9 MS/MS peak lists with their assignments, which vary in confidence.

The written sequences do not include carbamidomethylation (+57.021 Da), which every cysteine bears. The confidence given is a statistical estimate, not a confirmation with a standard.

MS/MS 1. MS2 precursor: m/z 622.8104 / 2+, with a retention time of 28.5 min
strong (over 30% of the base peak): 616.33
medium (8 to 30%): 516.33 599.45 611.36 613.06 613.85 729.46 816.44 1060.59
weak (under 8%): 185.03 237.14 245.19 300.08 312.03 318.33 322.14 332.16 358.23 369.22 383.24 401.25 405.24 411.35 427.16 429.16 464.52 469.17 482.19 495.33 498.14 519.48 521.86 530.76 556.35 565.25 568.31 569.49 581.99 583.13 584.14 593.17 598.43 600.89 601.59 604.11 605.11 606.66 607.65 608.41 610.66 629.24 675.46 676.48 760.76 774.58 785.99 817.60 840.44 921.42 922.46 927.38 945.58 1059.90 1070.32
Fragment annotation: y2 (318.33); y3 (405.24); b4 (429.16); b5-H2O (498.14); b5 (516.33); y4 (519.48); y9-H2O^2 (521.86); y9^2 (530.76); y5-H2O (598.43); y5-NH3 (599.45); b6-H2O (611.36); y5 (616.33); y6 (729.46); y7 (816.44); y7 iso1 (817.60); y8 (945.58); y9 (1060.59)
Sequence: ALDESLPNSE[Methyl]R [90%]
Theoretical neutral mass: 1243.6044 Da
Precursor error: +1.4 ppm

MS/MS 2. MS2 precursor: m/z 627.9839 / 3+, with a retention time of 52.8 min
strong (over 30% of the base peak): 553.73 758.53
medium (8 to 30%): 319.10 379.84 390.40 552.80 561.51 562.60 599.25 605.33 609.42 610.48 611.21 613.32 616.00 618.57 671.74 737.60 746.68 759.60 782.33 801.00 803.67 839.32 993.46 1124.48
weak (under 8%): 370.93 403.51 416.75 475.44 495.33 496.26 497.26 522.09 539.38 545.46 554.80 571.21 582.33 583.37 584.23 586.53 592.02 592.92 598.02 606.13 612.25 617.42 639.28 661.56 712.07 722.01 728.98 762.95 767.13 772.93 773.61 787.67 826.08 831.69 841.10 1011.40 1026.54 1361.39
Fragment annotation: nothing assigned
Sequence: no peptide assigned

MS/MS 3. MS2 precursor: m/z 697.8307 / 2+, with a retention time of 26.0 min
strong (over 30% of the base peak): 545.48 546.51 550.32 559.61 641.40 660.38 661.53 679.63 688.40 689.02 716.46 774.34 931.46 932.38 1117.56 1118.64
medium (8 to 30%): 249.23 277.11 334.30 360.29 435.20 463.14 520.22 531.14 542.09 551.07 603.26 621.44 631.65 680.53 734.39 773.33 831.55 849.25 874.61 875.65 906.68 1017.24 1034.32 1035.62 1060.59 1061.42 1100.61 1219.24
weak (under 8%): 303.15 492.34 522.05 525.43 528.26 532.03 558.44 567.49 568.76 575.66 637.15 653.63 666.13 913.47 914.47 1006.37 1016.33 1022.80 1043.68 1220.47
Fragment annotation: a2 (249.23); b2 (277.11); y2 (303.15); b3 (334.30); y3 (360.29); a4 (435.20); b4 (463.14); a5 (492.34); b5 (520.22); y5-H2O (528.26); b6-H2O (603.26); b6 (621.44); y12^2 (641.40); precursor-H2O^2 (688.40); b7-H2O (716.46); b7 (734.39); y7 (774.34); b8-H2O (831.55); b8 (849.25); b9 (906.68); y9 (932.38); b10 (1035.62); y10-H2O (1043.68); y10 (1061.42); y11-H2O (1100.61); y11 (1118.64)
Sequence: IYGEGTIDGQ[Deamidated]GQR [90%] / IYGEGTIDGQGQ[Deamidated]R [5%]
These differ only in where the modification sits.
Theoretical neutral mass: 1393.6474 Da
Precursor error: -0.4 ppm

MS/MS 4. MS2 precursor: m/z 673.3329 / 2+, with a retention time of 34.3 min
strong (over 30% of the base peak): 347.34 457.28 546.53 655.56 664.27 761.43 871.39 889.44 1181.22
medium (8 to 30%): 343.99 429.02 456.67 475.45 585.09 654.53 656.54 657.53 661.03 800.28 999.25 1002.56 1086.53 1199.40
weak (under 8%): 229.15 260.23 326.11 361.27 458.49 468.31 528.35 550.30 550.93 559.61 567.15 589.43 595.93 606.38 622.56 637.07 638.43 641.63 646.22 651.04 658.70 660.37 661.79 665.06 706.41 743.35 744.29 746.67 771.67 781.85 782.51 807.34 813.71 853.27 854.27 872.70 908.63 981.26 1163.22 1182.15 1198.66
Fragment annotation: b2 (229.15); y2 (260.23); b3-H2O (326.11); b3 (343.99); y3 (347.34); a4 (429.02); b4 (457.28); y4 (475.45); y5-H2O (528.35); y5 (546.53); b5-H2O (567.15); b5 (585.09); precursor-H2O^2 (664.27); y7-H2O (743.35); y7 (761.43); b7 (800.28); b8-H2O (853.27); b8 (871.39); y8 (889.44); b9 (999.25); y9 (1002.56); b10 (1086.53); b11 (1199.40)
Sequence: [Formyl]-AEDLQSQAQSLK [90%]
Theoretical neutral mass: 1344.6521 Da
Precursor error: -0.7 ppm

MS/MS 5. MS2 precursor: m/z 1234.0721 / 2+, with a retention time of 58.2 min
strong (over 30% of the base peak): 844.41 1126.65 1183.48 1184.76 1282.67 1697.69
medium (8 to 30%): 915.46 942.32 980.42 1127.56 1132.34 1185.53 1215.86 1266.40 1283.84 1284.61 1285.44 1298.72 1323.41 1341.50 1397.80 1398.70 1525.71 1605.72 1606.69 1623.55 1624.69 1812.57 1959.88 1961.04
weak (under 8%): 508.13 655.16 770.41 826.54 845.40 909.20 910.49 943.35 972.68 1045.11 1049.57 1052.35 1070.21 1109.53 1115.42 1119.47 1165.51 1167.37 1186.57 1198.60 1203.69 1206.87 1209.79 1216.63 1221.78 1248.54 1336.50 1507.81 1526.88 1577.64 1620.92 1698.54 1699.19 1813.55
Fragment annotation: nothing assigned
Sequence: no confident match

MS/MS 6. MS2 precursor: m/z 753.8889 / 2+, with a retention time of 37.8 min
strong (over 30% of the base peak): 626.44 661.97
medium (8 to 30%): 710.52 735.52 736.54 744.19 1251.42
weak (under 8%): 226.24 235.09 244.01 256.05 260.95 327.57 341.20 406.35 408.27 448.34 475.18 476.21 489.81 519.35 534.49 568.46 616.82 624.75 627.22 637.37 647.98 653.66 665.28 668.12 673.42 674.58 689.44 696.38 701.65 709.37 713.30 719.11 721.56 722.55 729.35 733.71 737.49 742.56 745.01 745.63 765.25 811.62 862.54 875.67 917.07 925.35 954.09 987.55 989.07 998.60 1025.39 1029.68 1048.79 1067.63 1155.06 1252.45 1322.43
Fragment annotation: b3 (256.05); y11^2 (626.44); y12^2 (661.97); y7 (719.11); y9 (1025.39); y11 (1251.42); y11 iso1 (1252.45); y12 (1322.43)
Sequence: ALAPEYE[Methyl]EAATSLK [70%] / ALAPEYEE[Methyl]AATSLK [20%]
These differ only in where the modification sits.

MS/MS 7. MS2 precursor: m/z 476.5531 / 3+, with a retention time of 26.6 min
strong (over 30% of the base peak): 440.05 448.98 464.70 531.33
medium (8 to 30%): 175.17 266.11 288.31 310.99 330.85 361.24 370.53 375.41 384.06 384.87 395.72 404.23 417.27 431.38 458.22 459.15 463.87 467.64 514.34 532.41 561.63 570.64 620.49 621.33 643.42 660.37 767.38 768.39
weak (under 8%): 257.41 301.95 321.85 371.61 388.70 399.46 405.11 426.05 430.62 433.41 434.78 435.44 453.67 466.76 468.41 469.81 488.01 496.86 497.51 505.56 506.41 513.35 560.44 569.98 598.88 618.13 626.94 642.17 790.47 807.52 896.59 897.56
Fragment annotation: y1 (175.17); y2 (288.31); y5^2 (330.85); y6^2 (404.23); y3 (417.27); b7^2 (448.98); y4-H2O (513.35); y4-NH3 (514.34); y4 (531.33); y4 iso1 (532.41); b9^2 (570.64); b5 (621.33); y5 (660.37); b6 (768.39); y6-NH3 (790.47); y6 (807.52)
Sequence: KQ[Deamidated]M[Oxidation]TDFENELR [95%]
Theoretical neutral mass: 1426.6398 Da
Precursor error: -1.7 ppm

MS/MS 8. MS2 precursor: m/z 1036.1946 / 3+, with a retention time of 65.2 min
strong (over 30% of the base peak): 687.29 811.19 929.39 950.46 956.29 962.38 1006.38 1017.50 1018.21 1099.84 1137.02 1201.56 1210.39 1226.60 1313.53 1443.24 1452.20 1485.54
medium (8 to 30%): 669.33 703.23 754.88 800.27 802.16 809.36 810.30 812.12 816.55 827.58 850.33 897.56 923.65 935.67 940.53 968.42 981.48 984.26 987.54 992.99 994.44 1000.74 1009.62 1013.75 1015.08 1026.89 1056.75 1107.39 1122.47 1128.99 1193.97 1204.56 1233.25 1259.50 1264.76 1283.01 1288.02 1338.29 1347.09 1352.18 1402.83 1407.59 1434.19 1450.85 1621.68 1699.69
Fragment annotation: b7 (687.29); b15^2 (811.19); y9 (816.55); b17^2 (897.56); y10 (929.39); b10 (994.44); b11 (1122.47); b22-H2O^2 (1137.02); b23-H2O^2 (1193.97); y13 (1226.60); b24^2 (1259.50); b25^2 (1288.02); y14 (1313.53); b26^2 (1352.18); b27^2 (1402.83); b13 (1407.59); b28-H2O^2 (1443.24); b28^2 (1452.20); y16 (1485.54); b15 (1621.68); y18 (1699.69)
Sequence: ADQVGSEPPIQWVTLN[Deamidated]GSPVTLNLGQTVGGA [85%]
Theoretical neutral mass: 3105.5619 Da
Precursor error: +0.0 ppm

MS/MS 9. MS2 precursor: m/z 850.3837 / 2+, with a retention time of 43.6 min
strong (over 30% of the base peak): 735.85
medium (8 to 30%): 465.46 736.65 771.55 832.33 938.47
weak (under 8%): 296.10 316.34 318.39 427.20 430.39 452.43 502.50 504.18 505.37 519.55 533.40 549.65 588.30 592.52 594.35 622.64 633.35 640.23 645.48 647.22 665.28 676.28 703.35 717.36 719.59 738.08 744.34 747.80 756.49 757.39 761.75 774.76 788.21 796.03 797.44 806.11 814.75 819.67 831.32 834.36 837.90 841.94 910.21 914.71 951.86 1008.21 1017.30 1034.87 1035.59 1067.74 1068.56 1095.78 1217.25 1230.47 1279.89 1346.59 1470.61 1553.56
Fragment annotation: y3 (318.39); b5-H2O (452.43); y4 (465.46); y5 (594.35); b6 (633.35); y6 (665.28); y12^2 (735.85); b7-H2O (744.34); y13^2 (771.55); b8-H2O (831.32); b8-NH3 (832.33); y7-NH3 (834.36); y8 (938.47); y10 (1230.47); y12 (1470.61); b14 (1553.56)
Sequence: ASAPE[Methyl]YESWAEFGNK [85%]
Theoretical neutral mass: 1698.7526 Da
Precursor error: +0.2 ppm

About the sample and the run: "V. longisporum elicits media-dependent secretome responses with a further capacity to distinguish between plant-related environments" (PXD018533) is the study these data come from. The sample analysed here came from Verticillium longisporum. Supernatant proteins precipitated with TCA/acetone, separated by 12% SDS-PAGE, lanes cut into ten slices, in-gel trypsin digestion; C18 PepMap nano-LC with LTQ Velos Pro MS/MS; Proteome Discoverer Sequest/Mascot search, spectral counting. Proteolysis: trypsin. Fragmentation was carried out by CID, with LTQ Orbitrap Velos as the instrument. The fragment scans are low resolution (about ±0.5 m/z).